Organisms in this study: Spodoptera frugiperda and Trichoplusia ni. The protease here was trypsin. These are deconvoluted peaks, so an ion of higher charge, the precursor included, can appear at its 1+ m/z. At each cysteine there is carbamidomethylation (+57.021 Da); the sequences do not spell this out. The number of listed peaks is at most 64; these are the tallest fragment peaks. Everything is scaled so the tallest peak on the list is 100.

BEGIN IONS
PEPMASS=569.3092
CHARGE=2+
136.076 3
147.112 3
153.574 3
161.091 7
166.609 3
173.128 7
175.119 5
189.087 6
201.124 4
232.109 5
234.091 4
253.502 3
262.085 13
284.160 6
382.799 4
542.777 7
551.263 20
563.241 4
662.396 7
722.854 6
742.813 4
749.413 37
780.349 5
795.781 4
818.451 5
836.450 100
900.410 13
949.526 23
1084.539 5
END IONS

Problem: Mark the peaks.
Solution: {"y1 +R": 175.119, "y6": 662.396, "y7 +S": 749.413, "y8 +S": 836.450, "y9 +I": 949.526, "b2 +TS": 189.087, "y8-H2O": 818.451, "b3-H2O": 284.160, "a2": 161.091, "internal SI-CO": 173.128, "internal SI": 201.124}

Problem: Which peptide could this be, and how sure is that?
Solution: TSISSSTIVSR
P(correct): 99%
Alternatives: none

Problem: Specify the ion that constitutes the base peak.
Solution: m/z 836.450 represents y8, namely the last 8 residues (SSSTIVSR), charge 1+.

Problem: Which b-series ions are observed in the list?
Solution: b2.

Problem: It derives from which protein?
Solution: Hemolin (LOC113507179, A0A7E5WY89, Trichoplusia ni), residues 2985 to 2995.